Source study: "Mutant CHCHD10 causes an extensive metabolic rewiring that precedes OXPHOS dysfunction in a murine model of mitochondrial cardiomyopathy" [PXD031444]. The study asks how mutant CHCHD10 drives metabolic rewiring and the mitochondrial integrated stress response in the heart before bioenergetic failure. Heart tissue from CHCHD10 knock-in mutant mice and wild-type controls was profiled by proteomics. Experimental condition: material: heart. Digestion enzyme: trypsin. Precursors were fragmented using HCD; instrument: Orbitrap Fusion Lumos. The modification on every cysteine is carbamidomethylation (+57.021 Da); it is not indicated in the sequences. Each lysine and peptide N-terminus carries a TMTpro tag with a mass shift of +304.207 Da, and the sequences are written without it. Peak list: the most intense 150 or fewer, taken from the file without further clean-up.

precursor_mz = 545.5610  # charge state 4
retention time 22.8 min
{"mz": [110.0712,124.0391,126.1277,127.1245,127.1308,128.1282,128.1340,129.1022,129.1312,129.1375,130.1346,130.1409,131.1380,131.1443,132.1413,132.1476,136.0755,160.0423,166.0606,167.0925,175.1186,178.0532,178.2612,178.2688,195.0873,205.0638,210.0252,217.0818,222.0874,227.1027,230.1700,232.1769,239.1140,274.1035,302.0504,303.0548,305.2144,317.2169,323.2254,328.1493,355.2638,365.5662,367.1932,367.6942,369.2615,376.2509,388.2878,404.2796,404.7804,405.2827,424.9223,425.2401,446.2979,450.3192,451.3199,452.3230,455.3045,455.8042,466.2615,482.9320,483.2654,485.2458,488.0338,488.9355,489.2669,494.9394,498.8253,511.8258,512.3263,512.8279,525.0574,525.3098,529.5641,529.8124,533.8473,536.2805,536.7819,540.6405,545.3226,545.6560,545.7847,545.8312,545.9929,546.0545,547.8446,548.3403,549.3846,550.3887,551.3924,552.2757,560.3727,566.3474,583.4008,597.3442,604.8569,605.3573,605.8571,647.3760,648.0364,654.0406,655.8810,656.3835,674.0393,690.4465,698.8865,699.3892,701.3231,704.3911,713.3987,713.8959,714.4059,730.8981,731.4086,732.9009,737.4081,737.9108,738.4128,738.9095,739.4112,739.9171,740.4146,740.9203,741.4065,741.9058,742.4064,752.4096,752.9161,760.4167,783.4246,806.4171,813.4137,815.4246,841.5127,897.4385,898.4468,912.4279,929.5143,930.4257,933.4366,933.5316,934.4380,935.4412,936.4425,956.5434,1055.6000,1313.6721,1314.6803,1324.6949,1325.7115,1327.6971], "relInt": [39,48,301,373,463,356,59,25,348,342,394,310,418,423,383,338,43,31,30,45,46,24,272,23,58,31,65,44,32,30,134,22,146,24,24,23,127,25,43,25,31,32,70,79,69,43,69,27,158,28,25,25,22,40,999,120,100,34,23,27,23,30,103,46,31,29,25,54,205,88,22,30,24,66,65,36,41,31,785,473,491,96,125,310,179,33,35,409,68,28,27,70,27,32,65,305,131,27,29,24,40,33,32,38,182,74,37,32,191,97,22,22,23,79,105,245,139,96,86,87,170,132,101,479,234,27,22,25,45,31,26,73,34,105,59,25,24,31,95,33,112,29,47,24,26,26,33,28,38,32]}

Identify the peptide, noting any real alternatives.
1. AKTNADTDGM[Oxidation]VK | very strong, 99%

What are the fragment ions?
[(451.3199, "y1"), (550.3887, "y2"), (376.2509, "b1"), (404.7804, "b2(2+)"), (455.3045, "b3(2+)"), (512.3263, "b4(2+)"), (547.8446, "b5(2+)"), (605.3573, "b6(2+)"), (655.8810, "b7(2+)"), (713.3987, "b8(2+)"), (741.9058, "b9(2+)"), (815.4246, "b10(2+)"), (690.4465, "y4-CH4SO"), (446.2979, "b3-H2O(2+)"), (704.3911, "b8-H2O(2+)"), (732.9009, "b9-H2O(2+)"), (806.4171, "b10-H2O(2+)"), (529.5641, "precursor-CH4SO(4+)"), (205.0638, "internal GM[Oxidation]"), (217.0818, "internal DT"), (274.1035, "internal TDG"), (305.2144, "intact tag"), (126.1277, "tag reporter"), (127.1245, "tag reporter"), (127.1308, "tag reporter"), (128.1282, "tag reporter"), (128.1340, "tag reporter"), (129.1312, "tag reporter"), (129.1375, "tag reporter"), (130.1346, "tag reporter"), (130.1409, "tag reporter"), (131.1380, "tag reporter"), (131.1443, "tag reporter"), (132.1413, "tag reporter"), (132.1476, "tag reporter"), (405.2827, "b2(2+) iso1"), (452.3230, "y1 iso1"), (455.8042, "b3(2+) iso1"), (512.8279, "b4(2+) iso1"), (551.3924, "y2 iso1"), (605.8571, "b6(2+) iso1"), (656.3835, "b7(2+) iso1"), (713.8959, "b8(2+) iso1"), (742.4064, "b9(2+) iso1")]

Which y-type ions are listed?
y1 and y2.

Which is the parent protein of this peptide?
Dihydrolipoyl dehydrogenase, mitochondrial (Dld, O08749), residues 429 to 440.